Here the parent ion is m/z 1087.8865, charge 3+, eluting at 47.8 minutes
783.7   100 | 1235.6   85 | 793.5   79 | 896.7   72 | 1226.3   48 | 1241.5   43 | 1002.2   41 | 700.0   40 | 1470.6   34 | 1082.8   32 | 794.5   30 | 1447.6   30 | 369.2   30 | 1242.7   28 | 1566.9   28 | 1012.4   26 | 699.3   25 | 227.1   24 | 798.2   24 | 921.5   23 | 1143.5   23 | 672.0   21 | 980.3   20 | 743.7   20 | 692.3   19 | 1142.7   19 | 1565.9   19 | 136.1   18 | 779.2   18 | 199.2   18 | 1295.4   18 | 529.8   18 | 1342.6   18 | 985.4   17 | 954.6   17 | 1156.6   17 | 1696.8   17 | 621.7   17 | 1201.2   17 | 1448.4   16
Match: [Acetyl]-SEAEPRETEAVTQPEPAPEIHKPDIVPPR - fairly confident
Modifications: acetylation on the N-terminus | Chemical formula: C142H225N39O49 | Backbone bonds with an ion: 10 of 28 | Species: Xenopus laevis | Measured neutral mass: 3260.638 Da | Stretches of unproven order: E2-V11, P14-E15, P16-A17, P18-I20, P23-V26, P27-R29
Identified fragments: {"369.2": "y3", "529.8": "y9^2+", "621.7": "b11^2+", "672.0": "b12^2+", "699.3": "y12^2+", "783.7": "y14^2+", "793.5": "y7", "794.5": "y7 isotope", "896.7": "y16^2+", "921.5": "y8", "1002.2": "y27^3+ or y18-H2O^2+", "1226.3": "b22-H2O^2+", "1241.5": "b11", "1242.7": "b11 isotope", "1342.6": "b12", "1447.6": "b26^2+", "1470.6": "b13", "1565.9": "y14", "1566.9": "y28^2+", "1696.8": "b15"}

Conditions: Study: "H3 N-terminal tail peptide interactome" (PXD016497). This sample is of Xenopus laevis origin. The sample: material: egg extract; extract: biotinylated H3.3 N-terminal tail peptide pull-down, streptavidin beads. The enzyme used for digestion was trypsin. The instrument was Orbitrap Fusion, and the fragmentation method was HCD. Fragment masses are of low resolution, good to about 0.5 m/z.